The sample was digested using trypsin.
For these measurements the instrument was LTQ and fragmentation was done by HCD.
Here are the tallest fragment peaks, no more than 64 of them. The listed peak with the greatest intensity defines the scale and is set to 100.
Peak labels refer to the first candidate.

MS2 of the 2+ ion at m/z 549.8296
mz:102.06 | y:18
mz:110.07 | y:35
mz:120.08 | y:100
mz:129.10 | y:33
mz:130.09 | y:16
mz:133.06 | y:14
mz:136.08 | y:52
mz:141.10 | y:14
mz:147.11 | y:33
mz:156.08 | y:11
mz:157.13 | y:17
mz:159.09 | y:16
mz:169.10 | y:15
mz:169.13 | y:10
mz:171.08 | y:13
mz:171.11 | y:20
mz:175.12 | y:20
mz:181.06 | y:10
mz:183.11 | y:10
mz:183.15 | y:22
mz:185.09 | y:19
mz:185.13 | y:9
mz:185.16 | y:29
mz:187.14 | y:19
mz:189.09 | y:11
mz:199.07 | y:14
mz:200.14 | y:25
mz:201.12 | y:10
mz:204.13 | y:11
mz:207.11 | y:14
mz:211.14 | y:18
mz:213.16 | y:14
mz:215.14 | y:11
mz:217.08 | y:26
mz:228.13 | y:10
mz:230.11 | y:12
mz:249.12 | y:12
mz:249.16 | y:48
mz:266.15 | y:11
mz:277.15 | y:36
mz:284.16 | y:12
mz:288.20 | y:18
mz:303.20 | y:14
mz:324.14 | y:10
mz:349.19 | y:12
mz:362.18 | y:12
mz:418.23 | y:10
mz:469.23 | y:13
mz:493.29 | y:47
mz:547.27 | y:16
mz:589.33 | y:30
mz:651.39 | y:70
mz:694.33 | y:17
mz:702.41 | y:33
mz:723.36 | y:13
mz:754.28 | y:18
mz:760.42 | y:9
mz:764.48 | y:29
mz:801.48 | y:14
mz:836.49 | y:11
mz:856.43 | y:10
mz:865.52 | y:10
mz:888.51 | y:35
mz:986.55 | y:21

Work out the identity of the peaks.
129.10: y1-H2O; 130.09: y1-NH3; 147.11: y1; 183.15: a2; 204.13: y2; 211.14: b2; 493.29: y10^2; 589.33: y6; 702.41: y7; 801.48: y8; 888.51: y9

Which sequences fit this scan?
#1 LPSVLSGLQGK | 0.99

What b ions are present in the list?
b2.

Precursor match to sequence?
The calculated m/z is 549.8295, so the error is +0.2 ppm.

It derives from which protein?
Dynamin-2A (DRP2A, Q9SE83), residues 302 to 312; number of other genes with the same peptide: 2.

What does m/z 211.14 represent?
m/z 211.14 represents b2, namely the first 2 residues (LP), charge 1+.